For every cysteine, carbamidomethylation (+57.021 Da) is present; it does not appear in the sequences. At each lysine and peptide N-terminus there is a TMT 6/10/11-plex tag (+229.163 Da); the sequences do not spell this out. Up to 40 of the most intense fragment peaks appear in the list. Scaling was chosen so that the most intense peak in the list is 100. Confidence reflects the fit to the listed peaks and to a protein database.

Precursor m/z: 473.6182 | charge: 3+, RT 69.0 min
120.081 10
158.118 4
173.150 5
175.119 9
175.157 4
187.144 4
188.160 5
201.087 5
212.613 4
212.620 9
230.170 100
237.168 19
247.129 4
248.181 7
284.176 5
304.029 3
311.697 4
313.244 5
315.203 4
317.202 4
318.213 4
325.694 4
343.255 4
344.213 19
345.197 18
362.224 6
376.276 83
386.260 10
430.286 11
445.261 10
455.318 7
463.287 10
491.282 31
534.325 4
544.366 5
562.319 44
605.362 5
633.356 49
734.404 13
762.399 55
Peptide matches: {"NFAAELAPK": "99%"}
Modifications: only the fixed ones
Monoisotopic mass: 1417.8335 Da
Mass error: -0.5 ppm
Intensity explained: 75%
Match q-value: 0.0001
Protein's organism: Mus musculus
Fragment annotation:
* 120.081 = immonium F
* 201.087 = int. AE
* 230.170 = tag ion
* 237.168 = y2^2
* 344.213 = b1
* 376.276 = y1
* 455.318 = y2-H2O
* 463.287 = a2
* 491.282 = b2
* 534.325 = a3
* 544.366 = y3
* 562.319 = b3
* 605.362 = a4
* 633.356 = b4
* 734.404 = a5
* 762.399 = b5

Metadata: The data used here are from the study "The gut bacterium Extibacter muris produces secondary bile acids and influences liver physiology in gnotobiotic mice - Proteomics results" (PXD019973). The sample analysed here came from Mus musculus. Sample details: material: liver. The proteins were cleaved with trypsin. Acquired on Q Exactive HF.